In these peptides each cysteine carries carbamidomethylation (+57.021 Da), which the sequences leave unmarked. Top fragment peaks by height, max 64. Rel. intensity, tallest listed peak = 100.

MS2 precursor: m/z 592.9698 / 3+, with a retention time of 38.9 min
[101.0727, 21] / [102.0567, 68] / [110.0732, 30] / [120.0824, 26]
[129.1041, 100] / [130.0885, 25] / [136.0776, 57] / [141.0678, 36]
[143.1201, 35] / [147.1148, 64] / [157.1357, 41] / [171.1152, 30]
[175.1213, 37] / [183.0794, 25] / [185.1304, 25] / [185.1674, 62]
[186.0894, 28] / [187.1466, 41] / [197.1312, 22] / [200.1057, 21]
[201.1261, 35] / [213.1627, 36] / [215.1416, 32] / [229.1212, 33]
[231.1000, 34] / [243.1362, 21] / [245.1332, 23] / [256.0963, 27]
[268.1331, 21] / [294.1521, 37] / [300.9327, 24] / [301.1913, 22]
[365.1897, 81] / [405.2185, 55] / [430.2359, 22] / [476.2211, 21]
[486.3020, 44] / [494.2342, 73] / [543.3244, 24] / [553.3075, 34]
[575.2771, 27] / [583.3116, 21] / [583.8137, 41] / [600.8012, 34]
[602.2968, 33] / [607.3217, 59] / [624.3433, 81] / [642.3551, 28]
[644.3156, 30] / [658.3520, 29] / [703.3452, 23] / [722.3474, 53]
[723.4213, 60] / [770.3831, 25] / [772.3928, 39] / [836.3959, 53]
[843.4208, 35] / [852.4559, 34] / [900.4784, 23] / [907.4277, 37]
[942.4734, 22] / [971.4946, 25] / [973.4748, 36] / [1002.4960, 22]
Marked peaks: 102.0567 [a1]; 129.1041 [y1-H2O]; 130.0885 [y1-NH3]; 147.1148 [y1]; 231.1000 [a2]; 294.1521 [y2]; 301.1913 [y3-CH4SO]; 365.1897 [y3]; 430.2359 [y4-CH4SO]; 476.2211 [y4-H2O]; 494.2342 [y4]; 543.3244 [y5-CH4SO]; 553.3075 [b5-H2O]; 607.3217 [y5]; 624.3433 [b6-H2O]; 642.3551 [b6]; 658.3520 [y6-CH4SO]; 722.3474 [y6]; 772.3928 [y7-CH4SO]; 836.3959 [y7]; 852.4559 [b8-H2O]; 907.4277 [y8]
Shortlist:
1. EELKAAVEANDLEAM[Oxidation]K (99%)
Mods: oxidation on M15
Chemical formula: C74H125N19O29S
Mass error: +14.9 ppm
Explained intensity: 43%
Backbone bonds with an ion: 9 of 15
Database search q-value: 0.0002
Protein: Chaperone protein DnaK (dnaK, A0AAW9JWT8)

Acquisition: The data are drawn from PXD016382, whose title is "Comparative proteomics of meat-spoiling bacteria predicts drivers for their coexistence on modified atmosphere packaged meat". Sample details: material: bacterial cells; medium: meat simulation medium; time: exponential growth phase. Peptides were produced with trypsin as the protease. Spectra were recorded on Q Exactive HF-X using HCD fragmentation.